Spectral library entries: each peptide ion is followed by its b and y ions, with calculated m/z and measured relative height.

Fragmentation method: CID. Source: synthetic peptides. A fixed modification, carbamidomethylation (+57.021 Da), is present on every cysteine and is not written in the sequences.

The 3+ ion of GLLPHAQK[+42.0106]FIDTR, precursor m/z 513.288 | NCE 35
mz: 171.113 int: 40 ion: b2
mz: 276.167 int: 80 ion: y2
mz: 284.197 int: 90 ion: b3
mz: 326.177 int: 10 ion: y5++
mz: 359.206 int: 10 ion: b7++
mz: 391.194 int: 90 ion: y3
mz: 411.229 int: 30 ion: y6++
mz: 444.259 int: 140 ion: b8++
mz: 475.259 int: 80 ion: y7++
mz: 504.278 int: 170 ion: y4
mz: 518.309 int: 20 ion: b5
mz: 574.335 int: 110 ion: b10++
mz: 579.307 int: 30 ion: y9++
mz: 627.833 int: 999 ion: y10++
mz: 631.848 int: 100 ion: b11++
mz: 651.346 int: 100 ion: y5
mz: 684.375 int: 450 ion: y11++
mz: 717.404 int: 20 ion: b7
mz: 821.452 int: 10 ion: y6
mz: 887.510 int: 20 ion: b8
mz: 1034.578 int: 10 ion: b9

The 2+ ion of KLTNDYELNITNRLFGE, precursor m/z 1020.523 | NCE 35
mz: 343.234 int: 20 ion: b3
mz: 352.150 int: 20 ion: y3
mz: 457.277 int: 30 ion: b4
mz: 465.234 int: 40 ion: y4
mz: 475.259 int: 20 ion: y8++
mz: 489.251 int: 10 ion: b8++
mz: 572.304 int: 220 ion: b5
mz: 588.822 int: 20 ion: y10++
mz: 602.814 int: 10 ion: b10++
mz: 621.336 int: 110 ion: y5
mz: 653.344 int: 40 ion: y11++
mz: 710.359 int: 20 ion: b12++
mz: 735.378 int: 220 ion: y6
mz: 788.410 int: 160 ion: b13++
mz: 792.389 int: 40 ion: y13++
mz: 836.426 int: 679 ion: y7
mz: 844.952 int: 320 ion: b14++
mz: 849.410 int: 30 ion: y14++
mz: 864.410 int: 180 ion: b7
mz: 899.934 int: 30 ion: y15++
mz: 918.486 int: 599 ion: b15++
mz: 946.997 int: 999 ion: b16++
mz: 949.510 int: 250 ion: y8
mz: 956.476 int: 190 ion: y16++
mz: 977.494 int: 170 ion: b8
mz: 1063.553 int: 390 ion: y9
mz: 1091.537 int: 70 ion: b9
mz: 1176.637 int: 390 ion: y10
mz: 1204.621 int: 190 ion: b10
mz: 1305.680 int: 290 ion: y11
mz: 1419.711 int: 30 ion: b12
mz: 1468.743 int: 470 ion: y12
mz: 1575.812 int: 10 ion: b13
mz: 1583.770 int: 90 ion: y13
mz: 1697.813 int: 60 ion: y14
mz: 1798.861 int: 110 ion: y15
mz: 1911.945 int: 40 ion: y16

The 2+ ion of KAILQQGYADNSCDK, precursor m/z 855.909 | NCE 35
mz: 262.140 int: 30 ion: y2
mz: 313.223 int: 100 ion: b3
mz: 370.227 int: 30 ion: b7++
mz: 405.158 int: 20 ion: y7++
mz: 422.170 int: 100 ion: y3
mz: 426.307 int: 180 ion: b4
mz: 509.202 int: 180 ion: y4
mz: 515.201 int: 20 ion: y9++
mz: 544.790 int: 10 ion: b10++
mz: 554.366 int: 170 ion: b5
mz: 579.230 int: 20 ion: y10++
mz: 623.245 int: 729 ion: y5
mz: 643.259 int: 50 ion: y11++
mz: 645.328 int: 40 ion: b12++
mz: 682.425 int: 280 ion: b6
mz: 699.801 int: 50 ion: y12++
mz: 725.343 int: 20 ion: b13++
mz: 738.272 int: 320 ion: y6
mz: 739.446 int: 140 ion: b7
mz: 756.343 int: 90 ion: y13++
mz: 782.857 int: 60 ion: b14++
mz: 791.862 int: 260 ion: y14++
mz: 809.309 int: 480 ion: y7
mz: 902.509 int: 240 ion: b8
mz: 972.373 int: 240 ion: y8
mz: 973.547 int: 280 ion: b9
mz: 1029.394 int: 999 ion: y9
mz: 1088.573 int: 749 ion: b10
mz: 1157.453 int: 360 ion: y10
mz: 1202.616 int: 140 ion: b11
mz: 1285.511 int: 310 ion: y11
mz: 1289.648 int: 70 ion: b12
mz: 1398.595 int: 500 ion: y12
mz: 1449.679 int: 70 ion: b13
mz: 1511.679 int: 110 ion: y13
mz: 1564.706 int: 210 ion: b14
mz: 1582.717 int: 150 ion: y14

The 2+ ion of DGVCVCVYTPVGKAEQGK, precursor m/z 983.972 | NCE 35
mz: 332.193 int: 30 ion: y3
mz: 432.155 int: 40 ion: b4
mz: 461.235 int: 30 ion: y4
mz: 531.223 int: 60 ion: b5
mz: 532.273 int: 120 ion: y5
mz: 589.314 int: 20 ion: y11++
mz: 638.848 int: 20 ion: y12++
mz: 660.367 int: 40 ion: y6
mz: 691.254 int: 70 ion: b6
mz: 717.389 int: 230 ion: y7
mz: 718.864 int: 140 ion: y13++
mz: 768.398 int: 120 ion: y14++
mz: 790.322 int: 110 ion: b7
mz: 816.457 int: 30 ion: y8
mz: 848.413 int: 350 ion: y15++
mz: 882.408 int: 10 ion: b16++
mz: 897.948 int: 30 ion: y16++
mz: 910.919 int: 30 ion: b17++
mz: 913.510 int: 999 ion: y9
mz: 926.458 int: 949 ion: y17++
mz: 953.386 int: 100 ion: b8
mz: 1014.558 int: 509 ion: y10
mz: 1054.433 int: 130 ion: b9
mz: 1151.486 int: 10 ion: b10
mz: 1177.621 int: 589 ion: y11
mz: 1250.554 int: 50 ion: b11
mz: 1276.690 int: 230 ion: y12
mz: 1307.576 int: 10 ion: b12
mz: 1435.671 int: 20 ion: b13
mz: 1436.720 int: 480 ion: y13
mz: 1506.708 int: 50 ion: b14
mz: 1535.789 int: 100 ion: y14
mz: 1635.750 int: 130 ion: b15
mz: 1695.819 int: 20 ion: y15
mz: 1763.809 int: 50 ion: b16

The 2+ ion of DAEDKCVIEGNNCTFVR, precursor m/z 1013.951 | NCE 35
mz: 316.114 int: 20 ion: b3
mz: 421.256 int: 50 ion: y3
mz: 431.141 int: 40 ion: b4
mz: 466.213 int: 10 ion: b8++
mz: 522.303 int: 60 ion: y4
mz: 559.236 int: 50 ion: b5
mz: 616.267 int: 40 ion: b11++
mz: 673.288 int: 20 ion: b12++
mz: 682.334 int: 80 ion: y5
mz: 719.266 int: 170 ion: b6
mz: 734.837 int: 20 ion: y12++
mz: 753.303 int: 20 ion: b13++
mz: 796.377 int: 160 ion: y6
mz: 798.885 int: 450 ion: y13++
mz: 803.827 int: 10 ion: b14++
mz: 818.335 int: 220 ion: b7
mz: 856.398 int: 290 ion: y14++
mz: 910.420 int: 140 ion: y7
mz: 920.919 int: 90 ion: y15++
mz: 926.896 int: 20 ion: b16++
mz: 931.419 int: 250 ion: b8
mz: 956.438 int: 569 ion: y16++
mz: 967.441 int: 999 ion: y8
mz: 1060.462 int: 200 ion: b9
mz: 1096.484 int: 859 ion: y9
mz: 1117.483 int: 40 ion: b10
mz: 1209.568 int: 769 ion: y10
mz: 1231.526 int: 50 ion: b11
mz: 1308.636 int: 390 ion: y11
mz: 1345.569 int: 20 ion: b12
mz: 1468.667 int: 509 ion: y12
mz: 1505.599 int: 10 ion: b13
mz: 1596.762 int: 20 ion: y13
mz: 1711.789 int: 10 ion: y14
mz: 1753.716 int: 10 ion: b15
mz: 1852.784 int: 40 ion: b16

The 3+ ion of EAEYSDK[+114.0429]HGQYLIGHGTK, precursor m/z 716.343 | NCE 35
mz: 305.182 int: 40 ion: y3
mz: 330.130 int: 40 ion: b3
mz: 363.219 int: 10 ion: y7++
mz: 442.241 int: 40 ion: y4
mz: 444.751 int: 40 ion: y8++
mz: 499.262 int: 240 ion: y5
mz: 508.780 int: 10 ion: y9++
mz: 537.728 int: 110 ion: b8++
mz: 566.239 int: 10 ion: b9++
mz: 605.820 int: 110 ion: y11++
mz: 612.346 int: 280 ion: y6
mz: 630.268 int: 50 ion: b10++
mz: 695.252 int: 80 ion: b6
mz: 725.430 int: 160 ion: y7
mz: 726.889 int: 529 ion: y12++
mz: 768.342 int: 50 ion: b12++
mz: 784.402 int: 330 ion: y13++
mz: 824.884 int: 50 ion: b13++
mz: 827.918 int: 999 ion: y14++
mz: 853.394 int: 10 ion: b14++
mz: 888.494 int: 190 ion: y8
mz: 909.450 int: 340 ion: y15++
mz: 921.924 int: 30 ion: b15++
mz: 950.435 int: 10 ion: b16++
mz: 973.971 int: 160 ion: y16++
mz: 1000.958 int: 40 ion: b17++
mz: 1009.490 int: 20 ion: y17++
mz: 1016.552 int: 20 ion: y9
mz: 1073.574 int: 60 ion: y10
mz: 1074.449 int: 40 ion: b8

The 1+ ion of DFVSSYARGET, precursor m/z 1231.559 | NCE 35
mz: 696.331 int: 20 ion: y6
mz: 770.336 int: 10 ion: b7
mz: 783.363 int: 20 ion: y7
mz: 870.395 int: 20 ion: y8
mz: 926.437 int: 100 ion: b8
mz: 969.464 int: 30 ion: y9
mz: 983.458 int: 20 ion: b9
mz: 1112.501 int: 330 ion: b10
mz: 1116.532 int: 999 ion: y10

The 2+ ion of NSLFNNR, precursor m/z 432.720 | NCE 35
mz: 175.119 int: 130 ion: y1
mz: 202.082 int: 200 ion: b2
mz: 275.640 int: 20 ion: y4++
mz: 289.162 int: 40 ion: y2
mz: 315.166 int: 430 ion: b3
mz: 332.182 int: 70 ion: y5++
mz: 375.698 int: 120 ion: y6++
mz: 403.205 int: 260 ion: y3
mz: 462.235 int: 100 ion: b4
mz: 550.273 int: 999 ion: y4
mz: 576.278 int: 10 ion: b5
mz: 663.357 int: 450 ion: y5
mz: 690.321 int: 20 ion: b6
mz: 750.389 int: 20 ion: y6

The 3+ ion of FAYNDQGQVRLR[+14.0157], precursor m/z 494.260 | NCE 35
mz: 219.113 int: 100 ion: b2
mz: 371.738 int: 40 ion: y6++
mz: 382.176 int: 20 ion: b3
mz: 435.767 int: 130 ion: y7++
mz: 550.302 int: 200 ion: y9++
mz: 611.246 int: 20 ion: b5
mz: 631.834 int: 999 ion: y10++
mz: 667.352 int: 140 ion: y11++

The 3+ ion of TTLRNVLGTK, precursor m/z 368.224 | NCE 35
mz: 203.103 int: 178 ion: b2
mz: 209.637 int: 36 ion: y4++
mz: 305.182 int: 250 ion: y3
mz: 343.203 int: 250 ion: b6++
mz: 394.243 int: 71 ion: y7++
mz: 399.745 int: 125 ion: b7++
mz: 418.266 int: 285 ion: y4
mz: 450.785 int: 999 ion: y8++
mz: 501.309 int: 196 ion: y9++
mz: 685.399 int: 36 ion: b6

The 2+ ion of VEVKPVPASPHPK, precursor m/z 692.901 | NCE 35
mz: 229.118 int: 80 ion: b2
mz: 244.166 int: 30 ion: y2
mz: 328.187 int: 70 ion: b3
mz: 367.203 int: 20 ion: y7++
mz: 456.282 int: 20 ion: b4
mz: 465.264 int: 30 ion: y9++
mz: 478.277 int: 30 ion: y4
mz: 529.311 int: 120 ion: y10++
mz: 553.334 int: 10 ion: b5
mz: 565.309 int: 10 ion: y5
mz: 571.322 int: 50 ion: b11++
mz: 578.846 int: 270 ion: y11++
mz: 643.367 int: 10 ion: y12++
mz: 652.403 int: 80 ion: b6
mz: 733.399 int: 220 ion: y7
mz: 820.493 int: 10 ion: b8
mz: 832.468 int: 20 ion: y8
mz: 907.525 int: 20 ion: b9
mz: 929.520 int: 999 ion: y9
mz: 1057.615 int: 30 ion: y10
mz: 1141.636 int: 100 ion: b11

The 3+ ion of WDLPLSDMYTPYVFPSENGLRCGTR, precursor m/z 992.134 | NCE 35
mz: 302.114 int: 35 ion: b2
mz: 415.198 int: 47 ion: b3
mz: 467.238 int: 24 ion: y8++
mz: 512.250 int: 24 ion: b4
mz: 623.802 int: 106 ion: y11++
mz: 625.334 int: 47 ion: b5
mz: 649.320 int: 12 ion: y5
mz: 697.336 int: 188 ion: y12++
mz: 712.366 int: 35 ion: b6
mz: 746.870 int: 24 ion: y13++
mz: 819.425 int: 24 ion: y7
mz: 827.393 int: 59 ion: b7
mz: 828.402 int: 47 ion: y14++
mz: 876.928 int: 411 ion: y15++
mz: 927.452 int: 353 ion: y16++
mz: 933.468 int: 12 ion: y8
mz: 958.434 int: 35 ion: b8
mz: 1008.983 int: 282 ion: y17++
mz: 1062.511 int: 12 ion: y9
mz: 1074.504 int: 247 ion: y18++
mz: 1121.497 int: 35 ion: b9
mz: 1132.017 int: 247 ion: y19++
mz: 1175.533 int: 364 ion: y20++
mz: 1222.545 int: 47 ion: b10
mz: 1232.075 int: 129 ion: y21++
mz: 1246.596 int: 24 ion: y11
mz: 1280.602 int: 999 ion: y22++
mz: 1337.144 int: 94 ion: y23++

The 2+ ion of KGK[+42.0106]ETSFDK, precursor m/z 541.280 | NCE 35
mz: 186.124 int: 20 ion: b2
mz: 248.624 int: 20 ion: y4++
mz: 262.140 int: 150 ion: y2
mz: 356.229 int: 40 ion: b3
mz: 409.208 int: 100 ion: y3
mz: 410.714 int: 20 ion: b7++
mz: 448.722 int: 30 ion: y7++
mz: 468.227 int: 50 ion: b8++
mz: 477.232 int: 30 ion: y8++
mz: 485.272 int: 90 ion: b4
mz: 496.240 int: 70 ion: y4
mz: 586.320 int: 50 ion: b5
mz: 597.288 int: 210 ion: y5
mz: 673.352 int: 80 ion: b6
mz: 726.330 int: 130 ion: y6
mz: 820.420 int: 230 ion: b7
mz: 896.436 int: 80 ion: y7
mz: 935.447 int: 689 ion: b8
mz: 953.457 int: 999 ion: y8

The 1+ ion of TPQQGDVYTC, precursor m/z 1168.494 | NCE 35
mz: 443.159 int: 70 ion: y3
mz: 455.225 int: 130 ion: b4
mz: 512.246 int: 60 ion: b5
mz: 542.228 int: 20 ion: y4
mz: 627.273 int: 509 ion: b6
mz: 657.255 int: 20 ion: y5
mz: 714.276 int: 20 ion: y6
mz: 726.342 int: 979 ion: b7
mz: 842.335 int: 320 ion: y7
mz: 889.405 int: 999 ion: b8
mz: 970.393 int: 609 ion: y8
mz: 990.453 int: 649 ion: b9
mz: 1067.446 int: 210 ion: y9